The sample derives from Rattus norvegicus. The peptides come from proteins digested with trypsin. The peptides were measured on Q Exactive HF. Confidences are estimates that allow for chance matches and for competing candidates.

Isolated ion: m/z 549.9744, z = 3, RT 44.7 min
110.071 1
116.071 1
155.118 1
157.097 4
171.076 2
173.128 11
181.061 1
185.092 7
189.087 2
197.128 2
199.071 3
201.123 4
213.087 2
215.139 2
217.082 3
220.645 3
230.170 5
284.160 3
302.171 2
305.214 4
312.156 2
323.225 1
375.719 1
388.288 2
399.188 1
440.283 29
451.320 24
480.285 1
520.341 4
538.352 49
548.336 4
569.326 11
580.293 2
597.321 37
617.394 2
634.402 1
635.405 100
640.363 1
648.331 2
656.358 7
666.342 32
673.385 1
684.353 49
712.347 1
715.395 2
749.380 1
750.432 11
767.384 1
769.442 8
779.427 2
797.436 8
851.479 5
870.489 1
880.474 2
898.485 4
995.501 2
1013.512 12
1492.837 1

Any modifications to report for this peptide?
Yes. The peptide carries the following: a TMTpro tag on the N-terminus and a TMTpro tag on K9.

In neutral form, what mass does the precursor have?
From (m/z − 1.00728) × 3 we get 1646.901 Da.

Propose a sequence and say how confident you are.
[+304.2071]-YESLTDPSK[+304.2071], very high

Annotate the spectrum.
* 157.10 = int. PS-CO
* 173.13 = int. SL-CO
* 185.09 = int. PS
* 189.09 = int. ES-CO
* 197.13 = int. LT-H2O
* 199.07 = int. ES-H2O
* 201.12 = int. SL
* 213.09 = int. DP
* 215.14 = int. LT
* 217.08 = int. ES
* 284.16 = int. SLT-H2O
* 302.17 = int. SLT
* 305.21 = cleaved tag
* 375.72 = y4^2
* 440.28 = a1
* 451.32 = y1
* 520.34 = y2-H2O
* 538.35 = y2
* 569.33 = a2
* 597.32 = b2
* 617.39 = y3-H2O
* 635.41 = y3
* 656.36 = a3
* 666.34 = b3-H2O
* 684.35 = b3
* 750.43 = y4
* 769.44 = a4
* 779.43 = b4-H2O
* 797.44 = b4
* 851.48 = y5
* 870.49 = a5
* 880.47 = b5-H2O
* 898.49 = b5
* 995.50 = b6-H2O
* 1013.51 = b6